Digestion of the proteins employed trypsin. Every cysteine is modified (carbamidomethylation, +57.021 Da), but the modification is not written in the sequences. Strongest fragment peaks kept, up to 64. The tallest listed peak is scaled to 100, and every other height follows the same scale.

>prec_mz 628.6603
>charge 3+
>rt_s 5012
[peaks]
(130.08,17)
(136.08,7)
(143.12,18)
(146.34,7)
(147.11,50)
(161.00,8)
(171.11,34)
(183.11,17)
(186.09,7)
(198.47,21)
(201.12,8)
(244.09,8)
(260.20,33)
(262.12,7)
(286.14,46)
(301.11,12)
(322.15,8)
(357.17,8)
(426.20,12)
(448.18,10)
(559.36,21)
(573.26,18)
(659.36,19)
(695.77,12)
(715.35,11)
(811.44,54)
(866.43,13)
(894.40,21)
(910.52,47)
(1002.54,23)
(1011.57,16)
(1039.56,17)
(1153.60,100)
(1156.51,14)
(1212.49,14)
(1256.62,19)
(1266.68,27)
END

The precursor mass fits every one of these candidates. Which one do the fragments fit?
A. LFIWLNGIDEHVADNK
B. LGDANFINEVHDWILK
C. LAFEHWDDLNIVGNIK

Best fit: B
Totals of matched b and y ions: 1 for A, 11 for B and 2 for C.

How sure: very high, 99%
Identified fragments:
y1	147.11
y2	260.20
y4	559.36
y6	811.44
y7	910.52
y8	1039.56
y9	1153.60
y10	1266.68
b2	171.11
b3	286.14
b4	357.17
y1-17	130.08
a2	143.12
internal AN	186.09
internal NE	244.09
internal NF	262.12
internal DAN	301.11
internal DANF	448.18